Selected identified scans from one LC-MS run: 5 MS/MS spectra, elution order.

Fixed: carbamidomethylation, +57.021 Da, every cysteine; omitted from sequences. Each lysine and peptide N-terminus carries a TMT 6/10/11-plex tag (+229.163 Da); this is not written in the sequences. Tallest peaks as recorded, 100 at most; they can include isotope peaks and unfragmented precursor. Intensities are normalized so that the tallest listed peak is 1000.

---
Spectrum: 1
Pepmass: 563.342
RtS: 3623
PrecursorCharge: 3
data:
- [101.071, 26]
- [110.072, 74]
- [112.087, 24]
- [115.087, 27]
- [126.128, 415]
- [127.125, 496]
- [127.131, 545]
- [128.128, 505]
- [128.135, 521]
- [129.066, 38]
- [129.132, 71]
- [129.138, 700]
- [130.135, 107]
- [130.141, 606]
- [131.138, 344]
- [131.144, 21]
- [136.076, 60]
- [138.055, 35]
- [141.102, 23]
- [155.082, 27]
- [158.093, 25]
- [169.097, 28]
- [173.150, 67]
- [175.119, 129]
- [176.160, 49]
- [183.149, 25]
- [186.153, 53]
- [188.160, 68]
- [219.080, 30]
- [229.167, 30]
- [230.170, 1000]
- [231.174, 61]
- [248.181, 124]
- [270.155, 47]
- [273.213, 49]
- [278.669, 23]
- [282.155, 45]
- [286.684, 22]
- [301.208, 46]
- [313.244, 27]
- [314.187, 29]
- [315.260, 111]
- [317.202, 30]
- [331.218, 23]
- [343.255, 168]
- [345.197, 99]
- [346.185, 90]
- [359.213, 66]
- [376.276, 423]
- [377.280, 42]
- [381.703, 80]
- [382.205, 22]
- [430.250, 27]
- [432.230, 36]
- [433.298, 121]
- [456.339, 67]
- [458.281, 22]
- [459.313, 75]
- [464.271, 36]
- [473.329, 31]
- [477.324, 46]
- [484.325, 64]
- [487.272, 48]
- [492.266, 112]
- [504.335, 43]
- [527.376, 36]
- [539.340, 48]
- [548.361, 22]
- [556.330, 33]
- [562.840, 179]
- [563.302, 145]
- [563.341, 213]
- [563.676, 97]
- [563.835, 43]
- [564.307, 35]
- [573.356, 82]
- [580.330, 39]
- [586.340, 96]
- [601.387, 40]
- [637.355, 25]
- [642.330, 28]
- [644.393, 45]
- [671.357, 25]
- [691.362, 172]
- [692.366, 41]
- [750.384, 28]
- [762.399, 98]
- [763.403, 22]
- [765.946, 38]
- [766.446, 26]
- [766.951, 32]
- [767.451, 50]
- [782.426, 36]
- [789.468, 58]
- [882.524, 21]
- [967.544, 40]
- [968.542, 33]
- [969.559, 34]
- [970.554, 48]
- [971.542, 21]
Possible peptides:
1. LLASERPGSATK [confident]
Peak identities:
112.087  immonium R-NH3
126.128  reporter
127.125  reporter
127.131  reporter
128.128  reporter
128.135  reporter
129.132  reporter
129.138  reporter
130.135  reporter
130.141  reporter
131.138  reporter
131.144  reporter
230.170  tag ion
231.174  tag ion isotope
315.260  a1
343.255  b1
376.276  y1
377.280  y1 isotope
456.339  b2
459.313  y2-H2O
477.324  y2
527.376  b3
548.361  y3
563.341  precursor 3+
563.676  precursor 3+ isotope
789.468  y6
882.524  b6-NH3

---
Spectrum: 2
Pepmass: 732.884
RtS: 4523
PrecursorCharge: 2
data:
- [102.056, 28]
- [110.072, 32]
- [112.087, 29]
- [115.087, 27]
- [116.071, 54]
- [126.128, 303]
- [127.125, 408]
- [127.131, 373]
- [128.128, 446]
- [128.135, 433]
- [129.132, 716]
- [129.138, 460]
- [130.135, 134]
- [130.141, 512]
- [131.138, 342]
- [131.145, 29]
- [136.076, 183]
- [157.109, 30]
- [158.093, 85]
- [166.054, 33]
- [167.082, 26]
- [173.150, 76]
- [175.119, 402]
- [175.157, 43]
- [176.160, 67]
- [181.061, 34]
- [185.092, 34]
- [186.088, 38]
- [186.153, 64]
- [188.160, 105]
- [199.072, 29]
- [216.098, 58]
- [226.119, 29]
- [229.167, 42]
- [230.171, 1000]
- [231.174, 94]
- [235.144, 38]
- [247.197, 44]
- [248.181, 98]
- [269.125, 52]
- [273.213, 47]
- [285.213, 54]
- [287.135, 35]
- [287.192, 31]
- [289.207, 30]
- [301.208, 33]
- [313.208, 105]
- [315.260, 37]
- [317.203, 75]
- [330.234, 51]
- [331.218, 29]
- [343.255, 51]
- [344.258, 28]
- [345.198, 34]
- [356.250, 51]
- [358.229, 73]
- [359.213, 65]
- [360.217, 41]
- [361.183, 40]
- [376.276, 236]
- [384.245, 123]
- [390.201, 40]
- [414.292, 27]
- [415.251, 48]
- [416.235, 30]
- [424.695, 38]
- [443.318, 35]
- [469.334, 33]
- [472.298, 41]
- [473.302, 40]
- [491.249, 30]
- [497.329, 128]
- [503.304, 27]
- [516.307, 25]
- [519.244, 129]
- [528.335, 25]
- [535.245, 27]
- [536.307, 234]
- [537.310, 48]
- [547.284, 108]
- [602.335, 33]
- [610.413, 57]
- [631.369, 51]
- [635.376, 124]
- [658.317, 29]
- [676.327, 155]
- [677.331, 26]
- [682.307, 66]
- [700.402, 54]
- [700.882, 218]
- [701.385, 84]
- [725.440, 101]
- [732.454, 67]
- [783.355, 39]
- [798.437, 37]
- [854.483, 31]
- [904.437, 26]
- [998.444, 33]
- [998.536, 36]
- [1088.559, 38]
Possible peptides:
1. M(+15.99)AIIDESGVER [fairly confident]
Peak identities:
102.056  immonium E
112.087  immonium R-NH3
126.128  reporter
127.125  reporter
127.131  reporter
128.128  reporter
128.135  reporter
129.132  reporter
129.138  reporter
130.135  reporter
130.141  reporter
131.138  reporter
131.145  reporter
157.109  y1-H2O
158.093  y1-NH3
175.119  y1
230.171  tag ion
231.174  tag ion isotope
287.135  y2-NH3
384.245  b2-CH4SO
497.329  b3-CH4SO
547.284  y5
610.413  b4-CH4SO
658.317  y6-H2O
676.327  y6
677.331  y6 isotope
700.882  precursor-CH4SO 2+
701.385  precursor-CH4SO 2+ isotope
725.440  b5-CH4SO
854.483  b6-CH4SO
904.437  y8
998.536  b8-CH4SO
1088.559  y10

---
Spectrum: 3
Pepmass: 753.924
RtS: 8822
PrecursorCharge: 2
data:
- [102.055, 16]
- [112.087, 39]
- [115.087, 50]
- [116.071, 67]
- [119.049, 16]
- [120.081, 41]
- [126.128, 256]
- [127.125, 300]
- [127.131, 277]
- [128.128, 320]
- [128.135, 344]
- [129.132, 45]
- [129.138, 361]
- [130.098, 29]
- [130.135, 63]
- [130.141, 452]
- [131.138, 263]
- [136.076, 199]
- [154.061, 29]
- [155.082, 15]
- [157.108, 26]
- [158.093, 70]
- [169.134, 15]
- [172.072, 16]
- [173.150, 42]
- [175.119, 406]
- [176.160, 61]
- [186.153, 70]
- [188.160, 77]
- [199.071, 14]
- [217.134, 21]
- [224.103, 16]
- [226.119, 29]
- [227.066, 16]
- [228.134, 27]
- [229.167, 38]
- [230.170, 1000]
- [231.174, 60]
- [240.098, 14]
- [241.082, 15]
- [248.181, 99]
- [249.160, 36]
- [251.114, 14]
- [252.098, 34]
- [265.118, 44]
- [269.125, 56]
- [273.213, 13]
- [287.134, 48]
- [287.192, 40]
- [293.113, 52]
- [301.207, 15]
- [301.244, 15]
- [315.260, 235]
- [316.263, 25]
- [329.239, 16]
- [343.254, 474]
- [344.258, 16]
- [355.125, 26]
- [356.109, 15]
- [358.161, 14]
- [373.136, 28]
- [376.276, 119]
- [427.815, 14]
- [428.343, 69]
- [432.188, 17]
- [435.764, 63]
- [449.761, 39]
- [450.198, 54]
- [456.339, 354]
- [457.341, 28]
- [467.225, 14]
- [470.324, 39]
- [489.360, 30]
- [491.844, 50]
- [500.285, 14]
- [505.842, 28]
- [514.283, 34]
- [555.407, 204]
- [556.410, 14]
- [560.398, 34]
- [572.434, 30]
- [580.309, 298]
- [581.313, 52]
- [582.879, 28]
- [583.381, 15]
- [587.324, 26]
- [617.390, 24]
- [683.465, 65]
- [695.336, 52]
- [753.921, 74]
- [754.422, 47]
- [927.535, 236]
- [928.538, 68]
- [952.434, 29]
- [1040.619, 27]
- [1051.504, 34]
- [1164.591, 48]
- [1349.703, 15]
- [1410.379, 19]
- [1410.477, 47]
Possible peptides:
1. LLVQEDIYER [confident]
Peak identities:
102.055  immonium E
112.087  immonium R-NH3
126.128  reporter
127.125  reporter
127.131  reporter
128.128  reporter
128.135  reporter
129.132  reporter
129.138  reporter
130.135  reporter
130.141  reporter
131.138  reporter
136.076  immonium Y
157.108  y1-H2O
158.093  y1-NH3
175.119  y1
228.134  int(VQ)
230.170  tag ion
231.174  tag ion isotope
265.118  int(YE-CO)
287.134  y2-NH3
293.113  int(YE)
315.260  a1
316.263  a1 isotope
343.254  b1
344.258  b1 isotope
355.125  int(QED-H2O)
358.161  int(EDI)
373.136  int(QED)
428.343  a2
450.198  y3-NH3
456.339  b2
457.341  b2 isotope
467.225  y3
555.407  b3
556.410  b3 isotope
580.309  y4
581.313  y4 isotope
683.465  b4
695.336  y5
753.921  precursor 2+
754.422  precursor 2+ isotope
927.535  b6
928.538  b6 isotope
952.434  y7
1040.619  b7
1051.504  y8
1164.591  y9

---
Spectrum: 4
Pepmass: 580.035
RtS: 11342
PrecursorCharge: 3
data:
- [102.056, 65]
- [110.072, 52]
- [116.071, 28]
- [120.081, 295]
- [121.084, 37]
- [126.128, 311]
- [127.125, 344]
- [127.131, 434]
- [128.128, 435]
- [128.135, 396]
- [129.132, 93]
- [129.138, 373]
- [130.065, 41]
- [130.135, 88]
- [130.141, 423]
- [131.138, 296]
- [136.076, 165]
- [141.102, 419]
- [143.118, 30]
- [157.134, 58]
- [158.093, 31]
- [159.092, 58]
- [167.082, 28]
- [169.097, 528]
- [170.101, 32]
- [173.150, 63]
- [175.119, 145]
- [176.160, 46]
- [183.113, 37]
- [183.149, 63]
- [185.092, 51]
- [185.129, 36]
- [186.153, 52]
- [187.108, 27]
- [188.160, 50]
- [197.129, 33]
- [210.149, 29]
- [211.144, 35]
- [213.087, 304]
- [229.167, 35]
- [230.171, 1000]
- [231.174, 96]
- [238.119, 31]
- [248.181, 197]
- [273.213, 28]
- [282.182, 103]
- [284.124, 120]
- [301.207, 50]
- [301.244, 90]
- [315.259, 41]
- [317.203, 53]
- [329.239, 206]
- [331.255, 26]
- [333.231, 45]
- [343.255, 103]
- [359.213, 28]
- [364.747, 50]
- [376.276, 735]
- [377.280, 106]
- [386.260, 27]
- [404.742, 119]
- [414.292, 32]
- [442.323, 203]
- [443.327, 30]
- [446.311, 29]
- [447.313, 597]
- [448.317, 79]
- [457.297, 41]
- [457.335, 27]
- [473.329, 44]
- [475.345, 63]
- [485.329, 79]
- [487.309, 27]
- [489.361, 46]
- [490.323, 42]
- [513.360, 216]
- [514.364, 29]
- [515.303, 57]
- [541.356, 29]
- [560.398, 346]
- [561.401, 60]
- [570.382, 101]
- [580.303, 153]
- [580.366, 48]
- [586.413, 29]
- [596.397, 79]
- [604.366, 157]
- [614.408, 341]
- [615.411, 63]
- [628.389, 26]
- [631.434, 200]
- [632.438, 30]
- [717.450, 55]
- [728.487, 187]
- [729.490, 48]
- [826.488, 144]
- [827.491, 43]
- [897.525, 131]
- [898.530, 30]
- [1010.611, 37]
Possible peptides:
1. VLATPDALPALAK [confident]
Peak identities:
126.128  reporter
127.125  reporter
127.131  reporter
128.128  reporter
128.135  reporter
129.132  reporter
129.138  reporter
130.135  reporter
130.141  reporter
131.138  reporter
230.171  tag ion
231.174  tag ion isotope
282.182  int(ALP)
284.124  int(PDA)
301.244  a1
329.239  b1
364.747  y5 2+
376.276  y1
377.280  y1 isotope
442.323  b2
443.327  b2 isotope
447.313  y2
448.317  y2 isotope
513.360  b3
514.364  b3 isotope
560.398  y3
561.401  y3 isotope
586.413  a4
596.397  b4-H2O
604.366  y10-H2O 2+
614.408  b4
615.411  b4 isotope
631.434  y4
632.438  y4 isotope
728.487  y5
729.490  y5 isotope
826.488  b6
827.491  b6 isotope
897.525  b7
898.530  b7 isotope
1010.611  b8

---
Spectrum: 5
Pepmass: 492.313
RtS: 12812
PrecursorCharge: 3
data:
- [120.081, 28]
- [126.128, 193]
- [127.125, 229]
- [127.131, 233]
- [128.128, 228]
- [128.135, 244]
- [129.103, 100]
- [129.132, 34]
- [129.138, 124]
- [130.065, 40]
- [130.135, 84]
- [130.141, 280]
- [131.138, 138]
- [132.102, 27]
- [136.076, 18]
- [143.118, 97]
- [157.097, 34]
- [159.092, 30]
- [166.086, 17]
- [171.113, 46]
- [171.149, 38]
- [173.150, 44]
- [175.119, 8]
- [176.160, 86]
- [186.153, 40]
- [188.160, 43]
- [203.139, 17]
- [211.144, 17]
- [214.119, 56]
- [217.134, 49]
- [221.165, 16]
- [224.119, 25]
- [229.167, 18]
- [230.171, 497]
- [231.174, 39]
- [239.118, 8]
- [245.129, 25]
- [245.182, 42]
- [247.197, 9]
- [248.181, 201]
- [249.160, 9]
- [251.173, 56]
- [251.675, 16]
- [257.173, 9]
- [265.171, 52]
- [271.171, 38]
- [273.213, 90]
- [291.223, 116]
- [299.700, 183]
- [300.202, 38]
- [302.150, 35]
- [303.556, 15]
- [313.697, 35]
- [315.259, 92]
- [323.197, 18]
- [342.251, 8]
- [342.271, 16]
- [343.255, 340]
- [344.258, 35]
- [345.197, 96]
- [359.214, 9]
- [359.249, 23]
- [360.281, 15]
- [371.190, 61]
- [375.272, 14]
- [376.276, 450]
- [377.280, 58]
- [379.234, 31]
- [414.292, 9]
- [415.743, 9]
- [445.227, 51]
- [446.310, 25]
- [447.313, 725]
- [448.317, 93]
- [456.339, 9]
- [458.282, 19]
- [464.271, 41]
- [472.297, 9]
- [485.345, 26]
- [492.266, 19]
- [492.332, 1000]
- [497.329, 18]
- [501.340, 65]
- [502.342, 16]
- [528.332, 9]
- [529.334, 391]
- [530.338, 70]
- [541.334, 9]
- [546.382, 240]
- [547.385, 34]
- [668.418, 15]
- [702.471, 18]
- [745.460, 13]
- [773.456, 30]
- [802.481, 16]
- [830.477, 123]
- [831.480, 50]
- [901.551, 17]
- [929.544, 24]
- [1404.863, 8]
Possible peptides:
1. LWPFGVVAK [confident]
Peak identities:
120.081  immonium F
126.128  reporter
127.125  reporter
127.131  reporter
128.128  reporter
128.135  reporter
129.103  int(GV-CO)
129.132  reporter
129.138  reporter
130.135  reporter
130.141  reporter
131.138  reporter
143.118  int(VA-CO)
157.097  int(GV)
159.092  immonium W
171.113  int(VA)
217.134  int(PF-CO)
230.171  tag ion
231.174  tag ion isotope
245.129  int(PF)
302.150  int(PFG)
315.259  a1
343.255  b1
344.258  b1 isotope
359.249  y1-NH3
376.276  y1
377.280  y1 isotope
447.313  y2
448.317  y2 isotope
501.340  a2
502.342  a2 isotope
529.334  b2
530.338  b2 isotope
546.382  y3
547.385  y3 isotope
702.471  y5
745.460  a4
773.456  b4
802.481  a5
830.477  b5
831.480  b5 isotope
901.551  a6
929.544  b6

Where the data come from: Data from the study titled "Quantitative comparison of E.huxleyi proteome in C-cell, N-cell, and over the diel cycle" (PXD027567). The sample was prepared from Emiliania huxleyi. Digestion: trypsin. Data were collected with HCD fragmentation on Q Exactive HF.